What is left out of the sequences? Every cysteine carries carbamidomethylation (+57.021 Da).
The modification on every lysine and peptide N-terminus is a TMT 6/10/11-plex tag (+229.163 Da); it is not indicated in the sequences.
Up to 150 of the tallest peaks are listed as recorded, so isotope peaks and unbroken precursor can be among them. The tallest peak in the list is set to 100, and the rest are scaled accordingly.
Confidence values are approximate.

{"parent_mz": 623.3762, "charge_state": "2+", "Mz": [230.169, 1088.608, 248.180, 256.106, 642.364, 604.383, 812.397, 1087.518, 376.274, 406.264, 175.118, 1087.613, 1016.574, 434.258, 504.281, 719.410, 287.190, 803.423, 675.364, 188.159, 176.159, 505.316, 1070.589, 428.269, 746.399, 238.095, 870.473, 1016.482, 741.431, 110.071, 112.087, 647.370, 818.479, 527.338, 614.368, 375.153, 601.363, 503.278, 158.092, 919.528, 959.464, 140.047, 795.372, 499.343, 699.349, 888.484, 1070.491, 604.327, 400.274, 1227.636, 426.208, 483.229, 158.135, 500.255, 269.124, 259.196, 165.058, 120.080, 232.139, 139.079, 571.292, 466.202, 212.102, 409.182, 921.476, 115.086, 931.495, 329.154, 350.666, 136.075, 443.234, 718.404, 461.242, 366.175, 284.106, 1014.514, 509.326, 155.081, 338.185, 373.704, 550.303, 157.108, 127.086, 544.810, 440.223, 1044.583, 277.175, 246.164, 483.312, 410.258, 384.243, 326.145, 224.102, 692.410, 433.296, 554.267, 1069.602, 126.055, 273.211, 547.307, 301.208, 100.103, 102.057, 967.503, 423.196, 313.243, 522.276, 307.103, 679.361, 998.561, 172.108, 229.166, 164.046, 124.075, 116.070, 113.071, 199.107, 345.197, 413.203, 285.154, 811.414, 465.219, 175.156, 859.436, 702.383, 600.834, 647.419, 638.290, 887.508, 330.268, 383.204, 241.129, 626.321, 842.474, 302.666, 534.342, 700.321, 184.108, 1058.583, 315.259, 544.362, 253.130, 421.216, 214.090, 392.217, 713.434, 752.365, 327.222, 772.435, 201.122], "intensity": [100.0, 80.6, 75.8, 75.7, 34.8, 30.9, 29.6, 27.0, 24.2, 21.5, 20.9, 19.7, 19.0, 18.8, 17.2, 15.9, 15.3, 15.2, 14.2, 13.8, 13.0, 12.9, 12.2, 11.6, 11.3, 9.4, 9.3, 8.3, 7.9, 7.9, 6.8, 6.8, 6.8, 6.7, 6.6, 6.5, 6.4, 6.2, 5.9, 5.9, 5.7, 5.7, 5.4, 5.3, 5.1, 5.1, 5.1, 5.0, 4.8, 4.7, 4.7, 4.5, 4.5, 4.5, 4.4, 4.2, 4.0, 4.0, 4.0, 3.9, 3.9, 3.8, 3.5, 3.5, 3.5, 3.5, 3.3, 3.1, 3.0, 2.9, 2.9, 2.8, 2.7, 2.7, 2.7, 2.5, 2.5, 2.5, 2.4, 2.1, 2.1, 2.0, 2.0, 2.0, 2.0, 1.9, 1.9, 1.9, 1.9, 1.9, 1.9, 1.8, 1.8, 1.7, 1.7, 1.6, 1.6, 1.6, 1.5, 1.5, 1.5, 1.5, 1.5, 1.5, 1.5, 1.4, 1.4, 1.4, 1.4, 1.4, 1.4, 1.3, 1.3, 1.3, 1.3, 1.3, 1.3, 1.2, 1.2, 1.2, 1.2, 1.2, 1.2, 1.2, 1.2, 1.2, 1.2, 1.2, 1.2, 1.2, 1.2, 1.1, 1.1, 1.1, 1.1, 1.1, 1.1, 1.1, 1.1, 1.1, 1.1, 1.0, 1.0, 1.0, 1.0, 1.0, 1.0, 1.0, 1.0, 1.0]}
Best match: PTVDVEK
Posterior probability: 99%
Other contenders: none in contention
Modified residues: only the fixed ones
Error: -0.3 ppm
Share of listed intensity explained: 27%
Bonds covered: 6 of 6
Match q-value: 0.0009
Ion assignments: whole tag (230.169), b4 (642.364), y3 (604.383), y1 (376.274), y4 (719.410), y2 (505.316), b2 (428.269), b6 (870.473), b5 (741.431), y5 (818.479), b3 (527.338), p-18^2 (614.368), y6 (919.528), a3 (499.343), a2 (400.274), b3-18 (509.326), b2-18 (410.258), y4-17 (702.383), a6 (842.474), a5 (713.434), b1 (327.222)

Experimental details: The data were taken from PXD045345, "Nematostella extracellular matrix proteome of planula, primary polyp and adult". The sample derives from Nematostella vectensis. Conditions of this sample: material: decellularized mesoglea (extracellular matrix). Digestion: trypsin. What were the spectra measured on? Q Exactive.